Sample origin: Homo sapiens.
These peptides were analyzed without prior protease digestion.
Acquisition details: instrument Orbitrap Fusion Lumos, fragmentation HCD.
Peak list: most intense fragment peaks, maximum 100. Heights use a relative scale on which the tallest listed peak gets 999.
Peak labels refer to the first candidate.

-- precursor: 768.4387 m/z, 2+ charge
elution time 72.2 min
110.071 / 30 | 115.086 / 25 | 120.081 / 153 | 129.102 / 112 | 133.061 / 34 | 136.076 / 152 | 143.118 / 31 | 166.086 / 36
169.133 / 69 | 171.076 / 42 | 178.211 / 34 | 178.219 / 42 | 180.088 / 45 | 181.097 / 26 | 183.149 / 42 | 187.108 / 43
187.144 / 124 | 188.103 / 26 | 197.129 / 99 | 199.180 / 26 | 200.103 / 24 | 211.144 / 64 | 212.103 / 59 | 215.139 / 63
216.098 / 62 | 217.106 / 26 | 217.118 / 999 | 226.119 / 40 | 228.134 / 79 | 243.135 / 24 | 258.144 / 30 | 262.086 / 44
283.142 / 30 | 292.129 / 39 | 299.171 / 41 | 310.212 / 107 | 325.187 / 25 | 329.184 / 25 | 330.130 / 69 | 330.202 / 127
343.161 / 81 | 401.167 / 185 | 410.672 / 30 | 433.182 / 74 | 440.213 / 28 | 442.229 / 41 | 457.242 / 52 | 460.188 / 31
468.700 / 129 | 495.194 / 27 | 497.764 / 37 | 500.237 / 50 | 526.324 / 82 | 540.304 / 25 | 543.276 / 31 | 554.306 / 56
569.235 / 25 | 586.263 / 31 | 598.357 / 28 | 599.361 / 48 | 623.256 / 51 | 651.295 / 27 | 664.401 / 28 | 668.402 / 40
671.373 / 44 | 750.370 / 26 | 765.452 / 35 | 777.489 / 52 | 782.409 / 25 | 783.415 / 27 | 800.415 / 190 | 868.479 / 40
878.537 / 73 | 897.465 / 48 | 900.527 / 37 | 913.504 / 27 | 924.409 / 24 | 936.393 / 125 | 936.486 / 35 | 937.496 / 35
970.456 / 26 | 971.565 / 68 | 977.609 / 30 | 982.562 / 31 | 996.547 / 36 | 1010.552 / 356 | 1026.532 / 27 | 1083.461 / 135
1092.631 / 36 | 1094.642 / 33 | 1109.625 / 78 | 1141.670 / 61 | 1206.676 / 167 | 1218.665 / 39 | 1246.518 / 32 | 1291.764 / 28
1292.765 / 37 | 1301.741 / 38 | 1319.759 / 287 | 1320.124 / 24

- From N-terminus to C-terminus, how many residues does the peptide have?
  The peptide has 15 residues.

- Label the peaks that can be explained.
  y2 +PT 217.12
y3 +L 330.20
y5 +PV 526.32
y10 1094.64
b3 +AGV 228.13
b4 +D 343.16
b5 +V 442.23
b6 +T 543.28
b7 +K 671.37
b8 +E 800.42
b9 +P 897.47
b10 +I 1010.55
b11^2 +P 554.31
b12 +V 1206.68
b13 +L 1319.76
b8-H2O 782.41
b13-H2O 1301.74
a10 982.56
a13 1291.76
internal IPV 310.21
a13 13C 1292.77

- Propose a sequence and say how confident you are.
  AGVDVTKEPIPVLPT
Confidence in the match: 99%

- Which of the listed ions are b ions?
  b3, b4, b5, b6, b7, b8, b9, b10, b11, b12 and b13.

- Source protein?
  Succinate dehydrogenase [ubiquinone] flavoprotein subunit, mitochondrial (SDHA, P31040), residues 391 to 405.

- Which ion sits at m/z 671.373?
  m/z 671.373 = b7; the first 7 residues (AGVDVTK), charge 1+.

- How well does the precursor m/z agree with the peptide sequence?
  The m/z should be 768.4376 in theory, so the error is +1.4 ppm.